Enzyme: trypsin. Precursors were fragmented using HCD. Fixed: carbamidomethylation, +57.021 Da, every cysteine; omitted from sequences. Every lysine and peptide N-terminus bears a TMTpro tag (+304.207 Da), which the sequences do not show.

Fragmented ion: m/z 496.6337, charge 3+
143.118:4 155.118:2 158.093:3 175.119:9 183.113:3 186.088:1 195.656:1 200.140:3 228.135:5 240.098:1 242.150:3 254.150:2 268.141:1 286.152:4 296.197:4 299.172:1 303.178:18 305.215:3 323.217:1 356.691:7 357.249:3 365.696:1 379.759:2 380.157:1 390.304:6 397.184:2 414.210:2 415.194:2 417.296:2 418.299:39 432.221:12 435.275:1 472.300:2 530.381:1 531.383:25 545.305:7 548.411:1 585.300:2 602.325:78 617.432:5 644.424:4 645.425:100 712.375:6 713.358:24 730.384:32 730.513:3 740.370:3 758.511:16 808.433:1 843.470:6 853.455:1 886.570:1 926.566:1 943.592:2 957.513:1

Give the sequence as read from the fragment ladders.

The neutral mass is 1486.879 Da for the 3+ precursor at m/z 496.6337.

Reading the y ions from the C-terminus, with water plus a proton (19.018) as the start:
y1 175.119: +156.101 = R
y2 303.178: +128.059 = Q
y3 432.221: +129.043 = E
y4 545.305: +113.084 = L/I
y5 602.325: +57.020 = G
y6 730.384: +128.059 = Q
y7 843.470: +113.086 = L/I
y8 957.513: +114.043 = N
Difference between MH+ and the last y ion: 530.37 = a gap consistent with L/I + L/I, after taking off the terminal +304.21

b series | from N-terminus | start H+ (1.007):
b1 418.299: +417.292 = L/I with the terminal +304.21
b2 531.383: +113.084 = L/I
b3 645.425: +114.042 = N
b4 758.511: +113.086 = L/I
b5 886.570: +128.059 = Q
b6 943.592: +57.022 = G

The peptide matched here is ILNIQGIEQR; its mass is calculated as 1486.879 Da. The steps do not tell L from I, so the letters chosen there are not shown by the ladders.

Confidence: secure
Matched peaks: 158.093 y1-NH3; 175.119 y1; 186.088 QG internal; 200.140 LN-CO internal; 228.135 LN internal; 242.150 IQ internal; 286.152 y2-NH3; 299.172 IQG internal; 303.178 y2; 305.215 intact tag; 356.691 y6-H2O^2; 365.696 y6^2; 390.304 a1; 414.210 y3-H2O; 415.194 y3-NH3; 418.299 b1; 432.221 y3; 531.383 b2; 545.305 y4; 585.300 y5-NH3; 602.325 y5; 617.432 a3; 645.425 b3; 712.375 y6-H2O; 713.358 y6-NH3; 730.384 y6; 730.513 a4; 758.511 b4; 843.470 y7; 886.570 b5; 926.566 b6-NH3; 943.592 b6; 957.513 y8